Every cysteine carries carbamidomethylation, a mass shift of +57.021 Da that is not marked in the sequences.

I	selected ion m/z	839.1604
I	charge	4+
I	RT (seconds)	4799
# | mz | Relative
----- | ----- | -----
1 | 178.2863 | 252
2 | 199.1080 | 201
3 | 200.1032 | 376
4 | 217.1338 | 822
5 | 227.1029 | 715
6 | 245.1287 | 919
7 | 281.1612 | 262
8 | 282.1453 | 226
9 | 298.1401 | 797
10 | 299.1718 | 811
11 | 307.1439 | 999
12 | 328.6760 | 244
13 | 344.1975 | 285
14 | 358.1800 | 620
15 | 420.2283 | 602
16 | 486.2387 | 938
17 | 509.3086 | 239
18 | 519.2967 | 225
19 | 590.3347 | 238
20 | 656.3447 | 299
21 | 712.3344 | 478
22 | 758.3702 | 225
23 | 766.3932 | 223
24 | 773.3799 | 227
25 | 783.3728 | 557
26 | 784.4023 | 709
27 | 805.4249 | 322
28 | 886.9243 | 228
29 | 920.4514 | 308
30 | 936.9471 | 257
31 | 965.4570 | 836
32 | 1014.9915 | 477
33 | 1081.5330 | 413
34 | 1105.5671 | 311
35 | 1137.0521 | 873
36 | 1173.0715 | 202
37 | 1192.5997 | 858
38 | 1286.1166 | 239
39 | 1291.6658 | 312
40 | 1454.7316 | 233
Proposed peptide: QAVPLM(ox)QPEAPFVGTGMEYVSGKDSGAAVICK
Certainty: 99%
PTMs: oxidation on M6; Precursor mass error: -0.5 ppm; Matched intensity: 89%; Cleavages seen: 19 of 31; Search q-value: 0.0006; Residues whose order the peaks leave open: Q1-A2, P4-L5, P8-A10, P11-F12, T15-E18, G22-K23, S25-A27, C31-K32
Annotation:
ion	m/z
int PE-28	199.1080
b2	200.1032
int PF-28	217.1338
int PE	227.1029
int PF	245.1287
b3-18	281.1612
b3-17	282.1453
int PEA	298.1401
b3	299.1718
y2	307.1439
int PFV	344.1975
int PLM(ox)	358.1800
y3	420.2283
int PLM(ox)Q	486.2387
b5	509.3086
y4	519.2967
y5	590.3347
b6	656.3447
int PLM(ox)QPE	712.3344
y22^3+	758.3702
b7-18	766.3932
b7	784.4023
y8	805.4249
y9	920.4514
y18^2+	936.9471
y19^2+	965.4570
y20^2+	1014.9915
b10	1081.5330
y11	1105.5671
y22^2+	1137.0521
y12	1192.5997
y13	1291.6658
y14	1454.7316

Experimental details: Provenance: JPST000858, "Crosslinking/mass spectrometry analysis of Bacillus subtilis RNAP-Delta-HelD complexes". Recorded for this sample: organism: Bacillus subtilis; material: purified RNA polymerase complex; genotype: RNAP from helD and rpoE (delta) deletion strain; treatment: delta and HelD added; extract: unfractionated digest (10%). Enzyme used for proteolysis: trypsin. The peptides were measured on Orbitrap Fusion Lumos.